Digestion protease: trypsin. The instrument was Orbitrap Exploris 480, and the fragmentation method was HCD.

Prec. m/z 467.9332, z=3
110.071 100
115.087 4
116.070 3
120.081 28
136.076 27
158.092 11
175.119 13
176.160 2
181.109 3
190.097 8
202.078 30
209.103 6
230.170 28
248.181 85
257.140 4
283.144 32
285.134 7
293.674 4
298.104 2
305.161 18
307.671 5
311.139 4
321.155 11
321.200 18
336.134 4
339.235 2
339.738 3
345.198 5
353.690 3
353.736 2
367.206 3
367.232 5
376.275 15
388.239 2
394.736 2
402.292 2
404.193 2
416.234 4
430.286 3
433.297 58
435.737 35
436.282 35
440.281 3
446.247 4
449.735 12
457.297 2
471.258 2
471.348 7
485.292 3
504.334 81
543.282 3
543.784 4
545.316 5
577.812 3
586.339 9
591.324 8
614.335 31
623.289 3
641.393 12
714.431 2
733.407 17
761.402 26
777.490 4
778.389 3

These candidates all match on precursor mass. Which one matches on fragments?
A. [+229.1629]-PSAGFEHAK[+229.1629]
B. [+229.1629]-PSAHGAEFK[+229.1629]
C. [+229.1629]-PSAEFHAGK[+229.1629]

The answer is [+229.1629]-PSAEFHAGK[+229.1629], option C. Ion types: b and y; matched: 2 for A, 2 for B and 10 for C.

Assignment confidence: firm, 99%
Peak labels: 376.275 = y1; 433.297 = y2; 504.334 = y3; 641.393 = y4; 321.200 = y4^2; 394.736 = y5^2; 485.292 = b3; 614.335 = b4; 761.402 = b5; 449.735 = b6^2; 457.297 = a3; 586.339 = a4; 733.407 = a5; 181.109 = internal HA-CO; 209.103 = internal HA; 257.140 = internal FH-CO; 285.134 = internal FH; 110.071 = imm. H; 120.081 = imm. F; 230.170 = tag ion